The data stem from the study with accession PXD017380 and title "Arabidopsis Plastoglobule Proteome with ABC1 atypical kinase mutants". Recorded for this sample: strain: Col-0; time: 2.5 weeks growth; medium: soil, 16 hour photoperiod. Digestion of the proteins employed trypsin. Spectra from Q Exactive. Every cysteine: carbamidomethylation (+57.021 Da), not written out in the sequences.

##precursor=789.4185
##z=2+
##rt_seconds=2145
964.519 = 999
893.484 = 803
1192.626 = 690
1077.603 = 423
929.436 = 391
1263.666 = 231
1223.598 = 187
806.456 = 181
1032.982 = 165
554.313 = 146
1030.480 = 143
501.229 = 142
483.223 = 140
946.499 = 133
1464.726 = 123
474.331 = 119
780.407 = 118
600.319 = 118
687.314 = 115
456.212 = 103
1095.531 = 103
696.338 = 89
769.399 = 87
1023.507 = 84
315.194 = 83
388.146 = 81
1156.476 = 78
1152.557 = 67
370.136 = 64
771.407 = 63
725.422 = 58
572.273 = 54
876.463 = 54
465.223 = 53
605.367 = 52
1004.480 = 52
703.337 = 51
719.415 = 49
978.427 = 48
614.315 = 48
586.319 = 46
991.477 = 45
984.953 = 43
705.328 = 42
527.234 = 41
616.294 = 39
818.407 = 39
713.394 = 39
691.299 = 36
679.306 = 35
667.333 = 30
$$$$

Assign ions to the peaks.
y9 964.52 | y8 893.48 | y11 1192.63 | y10 1077.60 | y12 1263.67 | y7 806.46 | b6 501.23 | b6-H2O 483.22 | y9-H2O 946.50 | y15 1464.73 | y4 474.33 | p-H2O++ 780.41 | y8-NH3 876.46 | y5 605.37 | y6 719.42 | b7 614.32 | a7 586.32 | b8-H2O 667.33

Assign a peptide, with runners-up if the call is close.
LGGSADLASSNMTLLK
Probability correct: 0.99
Alternatives: none

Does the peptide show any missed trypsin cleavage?
Zero missed sites.